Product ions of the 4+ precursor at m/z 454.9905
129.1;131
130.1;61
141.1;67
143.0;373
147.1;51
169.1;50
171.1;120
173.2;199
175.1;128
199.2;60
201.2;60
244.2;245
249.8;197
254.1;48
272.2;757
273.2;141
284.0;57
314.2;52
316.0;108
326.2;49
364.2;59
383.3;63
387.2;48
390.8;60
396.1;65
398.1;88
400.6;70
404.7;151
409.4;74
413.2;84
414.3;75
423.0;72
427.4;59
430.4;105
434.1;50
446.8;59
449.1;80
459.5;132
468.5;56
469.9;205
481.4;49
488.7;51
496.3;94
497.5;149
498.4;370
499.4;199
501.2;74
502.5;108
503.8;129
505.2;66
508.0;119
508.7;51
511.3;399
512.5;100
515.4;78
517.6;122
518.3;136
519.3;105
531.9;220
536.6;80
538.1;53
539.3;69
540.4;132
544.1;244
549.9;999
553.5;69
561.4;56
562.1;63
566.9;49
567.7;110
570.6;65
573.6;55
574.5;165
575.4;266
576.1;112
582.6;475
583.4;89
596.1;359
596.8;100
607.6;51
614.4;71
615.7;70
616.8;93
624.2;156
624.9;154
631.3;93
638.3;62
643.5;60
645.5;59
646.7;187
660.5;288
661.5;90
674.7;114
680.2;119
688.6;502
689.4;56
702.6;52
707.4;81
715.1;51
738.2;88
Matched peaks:
a2	143.0
b2	171.1
y1	175.1
y2	272.2
b10++	496.3
y4	498.4
y14+++	511.3
b11++	531.9
y15+++	549.9
y10++	576.1
y16+++	582.6
b12++	596.1
b13++	660.5
Assignment: AVDAGRPRPAAQEPEPR (very high, 99%)
Monoisotopic mass: 1815.9340 Da; Bonds covered: 10 of 16; Source protein: MFS transporter (KEC54_17295, A0AAX3WB28); Taxon: Methylorubrum extorquens

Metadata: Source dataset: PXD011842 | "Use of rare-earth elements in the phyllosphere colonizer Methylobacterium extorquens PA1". This sample is of Methylorubrum extorquens PA1 origin. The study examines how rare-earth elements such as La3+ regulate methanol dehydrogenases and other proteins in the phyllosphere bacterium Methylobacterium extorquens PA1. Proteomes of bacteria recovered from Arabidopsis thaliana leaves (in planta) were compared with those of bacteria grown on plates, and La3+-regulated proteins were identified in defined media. Recorded for this sample: strain: PA1; material: bacterial cells. Protease for the digest: trypsin. Fragmentation: HCD; instrument: Orbitrap Fusion. Expect fragment mass errors of up to 0.5 m/z.